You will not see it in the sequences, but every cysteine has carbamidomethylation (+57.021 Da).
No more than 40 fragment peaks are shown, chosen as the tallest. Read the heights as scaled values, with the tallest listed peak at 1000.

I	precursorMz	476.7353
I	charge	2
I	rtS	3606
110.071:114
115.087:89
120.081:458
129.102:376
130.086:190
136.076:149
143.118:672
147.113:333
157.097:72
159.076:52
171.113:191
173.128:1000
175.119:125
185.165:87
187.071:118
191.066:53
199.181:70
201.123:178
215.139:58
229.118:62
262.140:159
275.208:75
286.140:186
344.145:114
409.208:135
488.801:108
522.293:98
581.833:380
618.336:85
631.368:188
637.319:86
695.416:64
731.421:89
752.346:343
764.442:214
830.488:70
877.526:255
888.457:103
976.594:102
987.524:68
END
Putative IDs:
#1 SLDDLFDK [near certain, 99%]
Modified residues: none
Elemental formula: C42H65N9O16
Calculated mass: 951.4549 Da
Precursor mass error: +1.2 ppm
Explained intensity: 48%
Bonds covered: 6 of 7
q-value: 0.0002
Protein's organism: Dehalobacter restrictus
Specificity: one end was not made by the enzyme
Residues the ladder does not order: S1-L2
Matched peaks:
* 120.08 = immonium F
* 129.10 = y1-H2O
* 130.09 = y1-NH3
* 147.11 = y1
* 173.13 = a2
* 201.12 = b2
* 229.12 = LD internal
* 262.14 = y2
* 344.15 = LDD internal
* 409.21 = y3
* 522.29 = y4
* 637.32 = y5
* 752.35 = y6

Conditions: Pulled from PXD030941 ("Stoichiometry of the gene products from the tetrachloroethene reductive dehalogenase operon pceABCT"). Sample organism: Dehalobacter restrictus. Peptides were produced with trypsin as the protease. Fragment spectra were generated by HCD and measured on Orbitrap Exploris 480.